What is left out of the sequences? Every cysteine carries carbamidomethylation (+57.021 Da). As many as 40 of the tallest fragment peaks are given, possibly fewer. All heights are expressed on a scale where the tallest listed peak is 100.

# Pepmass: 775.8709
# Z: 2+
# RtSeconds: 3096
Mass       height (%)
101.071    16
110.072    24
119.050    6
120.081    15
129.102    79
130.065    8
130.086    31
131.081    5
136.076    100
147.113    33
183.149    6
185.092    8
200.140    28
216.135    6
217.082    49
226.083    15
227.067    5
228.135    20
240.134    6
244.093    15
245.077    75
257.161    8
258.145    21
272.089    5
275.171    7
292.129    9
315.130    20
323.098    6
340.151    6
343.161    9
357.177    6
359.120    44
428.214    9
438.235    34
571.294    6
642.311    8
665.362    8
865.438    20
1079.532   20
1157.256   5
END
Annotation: 136.076 is imm. Y; 129.102 is y(1)-H2O; 245.077 is b(2); 217.082 is a(2); 359.120 is b(3); 438.235 is y(3); 147.113 is y(1); 130.086 is y(1)-NH3; 200.140 is int. NI-CO; 258.145 is y(2)-NH3; 315.130 is int. AEN; 1079.532 is y(9); 865.438 is y(7); 228.135 is int. NI; 101.071 is imm. Q; 244.093 is int. EN; 226.083 is int. EN-H2O; 428.214 is int. AENL; 292.129 is int. YQ; 343.161 is int. NID; 257.161 is y(2)-H2O; 665.362 is y(5); 275.171 is y(2); 357.177 is int. ENI; 227.067 is b(2)-H2O
ID: DENIDVAENLYQK
Reliability: 0.99
Could also be: none
Modified residues: none | Elemental formula: C66H103N17O26 | Calculated monoisotopic mass: 1549.7260 Da | Share of listed intensity explained: 85% | Backbone bonds with an ion: 8 of 12 | Protein's organism: Mus musculus

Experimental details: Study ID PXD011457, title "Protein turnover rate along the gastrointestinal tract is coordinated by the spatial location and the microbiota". Sample species: Mus musculus. Conditions of this sample: fraction: SAX fraction pH 3. Digest: trypsin. Spectra were acquired by HCD fragmentation.